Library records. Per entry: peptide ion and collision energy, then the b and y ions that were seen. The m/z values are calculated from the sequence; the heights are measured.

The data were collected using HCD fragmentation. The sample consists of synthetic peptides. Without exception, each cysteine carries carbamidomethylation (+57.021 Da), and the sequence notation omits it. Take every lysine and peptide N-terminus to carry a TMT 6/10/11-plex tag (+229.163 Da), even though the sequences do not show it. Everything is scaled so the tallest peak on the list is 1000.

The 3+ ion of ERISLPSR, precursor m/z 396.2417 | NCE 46
715.430   60 b4
672.404   130 y6
628.398   30 b3
559.320   320 y5
515.314   70 b2
472.288   140 y4
414.761   40 b5^2+
359.213   910 b1
358.219   390 b4^2+
314.703   60 b3^2+
280.164   20 y5^2+
262.151   230 y2
258.161   350 b2^2+
180.106   50 y3^2+
175.119   1000 y1

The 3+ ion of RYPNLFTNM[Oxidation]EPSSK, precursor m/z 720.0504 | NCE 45
1235.673   70 b8
1121.630   30 b7
1020.583   60 b6
873.514   140 b5
776.435   90 y5
760.430   260 b4
647.393   1000 y4
646.387   80 b3
618.340   250 b8^2+
561.319   150 b7^2+
550.340   610 y3
549.335   90 b2
510.795   220 b6^2+
463.308   440 y2
437.261   230 b5^2+
386.271   260 b1
380.719   430 b4^2+
376.276   420 y1
324.200   60 y4^2+
323.697   20 b3^2+
275.171   10 b2^2+
232.158   10 y2^2+
193.639   60 b1^2+

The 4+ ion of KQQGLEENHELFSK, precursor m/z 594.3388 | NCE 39
852.503   80 y5
826.444   20 b10^2+
761.923   30 b9^2+
723.460   290 y4
693.393   1000 b8^2+
636.372   360 b7^2+
610.376   410 y3
588.993   60 b11^3+
587.428   10 b1
571.850   220 b6^2+
552.306   20 y7^2+
551.298   260 b10^3+
508.284   180 b9^3+
507.329   100 b5^2+
495.285   20 y6^2+
463.308   340 y2
450.787   60 b4^2+
422.276   40 b3^2+
376.276   200 y1
358.247   20 b2^2+
294.218   20 b1^2+

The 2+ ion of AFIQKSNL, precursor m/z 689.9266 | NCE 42
1078.646   150 y7
931.577   170 y6
818.493   330 y5
690.435   990 y4
689.418   890 b4
624.379   160 b7^2+
567.358   90 b6^2+
561.360   520 b3
523.842   120 b5^2+
448.276   970 b2
301.207   1000 b1

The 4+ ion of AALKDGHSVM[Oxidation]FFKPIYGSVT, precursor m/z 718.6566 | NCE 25
1534.818   21 y11
1387.782   21 y10
1240.714   21 y9
1093.646   52 y8
958.003   10 y15^2+
918.187   125 b19^3+
889.987   21 b12^2+
885.164   271 b18^3+
857.806   10 y19^3+
856.154   62 b17^3+
837.146   83 b16^3+
816.453   21 b11^2+
782.792   208 b15^3+
767.912   10 y11^2+
742.918   21 b10^2+
736.388   292 y7
712.746   1000 b13^3+
694.395   10 y10^2+
669.401   73 b9^2+
619.867   31 b8^2+
593.660   83 b12^3+
576.351   62 b7^2+
544.638   83 b11^3+
526.251   73 y5
495.615   135 b10^3+
479.310   62 b5^2+
446.603   62 b9^3+
413.580   42 b8^3+
384.569   10 b7^3+
363.187   10 y4
219.134   73 y2
120.066   62 y1

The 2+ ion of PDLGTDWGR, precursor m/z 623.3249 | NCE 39
1014.509   20 b7
919.427   10 y8
828.430   350 b6
804.400   190 y7
713.403   30 b5
691.316   40 y6
612.355   40 b4
555.334   60 b3
533.247   20 y4
442.250   380 b2
418.220   1000 y3
232.140   70 y2
175.119   270 y1